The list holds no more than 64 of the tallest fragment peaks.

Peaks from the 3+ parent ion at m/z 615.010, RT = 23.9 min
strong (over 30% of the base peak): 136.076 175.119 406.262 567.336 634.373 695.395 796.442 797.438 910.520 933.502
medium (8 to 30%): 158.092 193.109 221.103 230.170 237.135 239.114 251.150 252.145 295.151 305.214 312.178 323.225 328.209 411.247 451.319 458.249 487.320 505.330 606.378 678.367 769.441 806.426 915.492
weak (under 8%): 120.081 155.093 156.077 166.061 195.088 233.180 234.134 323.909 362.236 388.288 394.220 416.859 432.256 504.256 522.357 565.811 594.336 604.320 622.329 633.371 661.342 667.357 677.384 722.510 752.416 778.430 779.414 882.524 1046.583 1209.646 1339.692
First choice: [+304.2071]-TVEYLHTQGVVHR, 99%
Modified residues: a TMTpro tag on the N-terminus
Calculated mass: 1842.0073 Da
Protein's organism: Rattus norvegicus
Observed mass: 1842.008 Da
Residues the ladder does not order: none
Peak identities: 175.119 y1, 312.178 y2, 411.247 y3, 567.336 y5, 695.395 y6, 796.442 y7, 933.502 y8, 1046.583 y9, 1209.646 y10, 406.262 b1, 505.330 b2, 634.373 b3, 797.438 b4, 910.520 b5, 667.357 b9++, 158.092 y1-NH3, 295.151 y2-NH3, 394.220 y3-NH3, 678.367 y6-NH3, 778.430 y7-H2O, 915.492 y8-H2O, 458.249 y8-H2O++, 661.342 y11-NH3++, 487.320 b2-H2O, 565.811 b7-H2O++, 606.378 a3, 769.441 a4, 882.524 a5, 221.103 int. HT-H2O, 237.135 int. VH, 239.114 int. HT, 251.150 int. LH, 136.076 immonium Y, 305.214 whole tag

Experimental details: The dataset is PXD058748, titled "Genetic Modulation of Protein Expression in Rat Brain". The sample under study is from Rattus norvegicus. Peptides were generated by digestion with trypsin. Fragmentation: HCD; instrument: Orbitrap Fusion.